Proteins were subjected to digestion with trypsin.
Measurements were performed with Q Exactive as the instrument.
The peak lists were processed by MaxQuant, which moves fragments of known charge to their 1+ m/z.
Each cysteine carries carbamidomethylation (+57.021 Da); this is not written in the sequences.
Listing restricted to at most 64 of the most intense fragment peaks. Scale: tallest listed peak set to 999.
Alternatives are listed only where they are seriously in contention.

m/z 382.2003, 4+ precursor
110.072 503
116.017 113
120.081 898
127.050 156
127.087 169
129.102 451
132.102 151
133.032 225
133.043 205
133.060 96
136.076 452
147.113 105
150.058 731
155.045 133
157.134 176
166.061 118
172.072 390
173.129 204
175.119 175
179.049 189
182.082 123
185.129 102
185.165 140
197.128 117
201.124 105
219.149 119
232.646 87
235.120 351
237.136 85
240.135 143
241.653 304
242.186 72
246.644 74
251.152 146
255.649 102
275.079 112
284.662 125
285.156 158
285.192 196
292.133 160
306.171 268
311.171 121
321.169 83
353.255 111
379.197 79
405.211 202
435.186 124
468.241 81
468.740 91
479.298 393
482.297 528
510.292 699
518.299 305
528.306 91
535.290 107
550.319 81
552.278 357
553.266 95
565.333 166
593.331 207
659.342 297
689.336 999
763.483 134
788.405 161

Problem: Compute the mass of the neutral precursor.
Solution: 1524.772 Da, the result of (m/z minus 1.00728) times 4.

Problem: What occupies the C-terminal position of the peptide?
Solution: Arginine (R).

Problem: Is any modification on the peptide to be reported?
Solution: No, nothing to report.

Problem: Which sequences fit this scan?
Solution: {"LKDYAFVHFTER": "secure"}

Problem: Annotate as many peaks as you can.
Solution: [(110.07, "immonium H"), (120.08, "immonium F"), (136.08, "immonium Y"), (175.12, "y1"), (242.19, "b2"), (405.21, "y3"), (468.24, "y7++"), (468.74, "y7++ 13C"), (552.28, "y4"), (689.34, "y5"), (788.41, "y6")]

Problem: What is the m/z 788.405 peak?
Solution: m/z 788.405 corresponds to y6, i.e. the last 6 residues (VHFTER), charge 1+.